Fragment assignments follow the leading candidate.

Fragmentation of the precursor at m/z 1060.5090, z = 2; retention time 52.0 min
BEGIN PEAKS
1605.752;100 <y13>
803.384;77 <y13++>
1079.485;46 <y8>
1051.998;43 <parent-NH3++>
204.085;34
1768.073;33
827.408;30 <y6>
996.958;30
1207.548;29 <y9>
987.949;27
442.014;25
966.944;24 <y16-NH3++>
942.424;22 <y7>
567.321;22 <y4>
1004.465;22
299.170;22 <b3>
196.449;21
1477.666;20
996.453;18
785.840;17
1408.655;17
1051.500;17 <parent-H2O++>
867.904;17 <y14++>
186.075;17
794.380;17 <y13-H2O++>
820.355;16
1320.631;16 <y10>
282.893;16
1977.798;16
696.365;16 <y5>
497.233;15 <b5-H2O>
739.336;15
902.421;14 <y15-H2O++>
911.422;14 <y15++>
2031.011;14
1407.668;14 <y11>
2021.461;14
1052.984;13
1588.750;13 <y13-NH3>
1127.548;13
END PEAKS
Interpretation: LGQSEPTSLQHDMETYRK, almost certain, 99%
Mods: none | Calculated mass: 2119.0004 Da | Mass error: +1.4 ppm | Intensity explained: 59% | Bond coverage: 11 of 17 | Order taken from the database: L1-Q3, P6-T7, T15-K18

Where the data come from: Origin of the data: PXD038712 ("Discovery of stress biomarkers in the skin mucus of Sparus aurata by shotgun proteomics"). Sample from Sparus aurata. Sample conditions: material: skin mucus; treatment: hypoxia. Proteins were subjected to digestion with trypsin. Spectrometer: Q Exactive.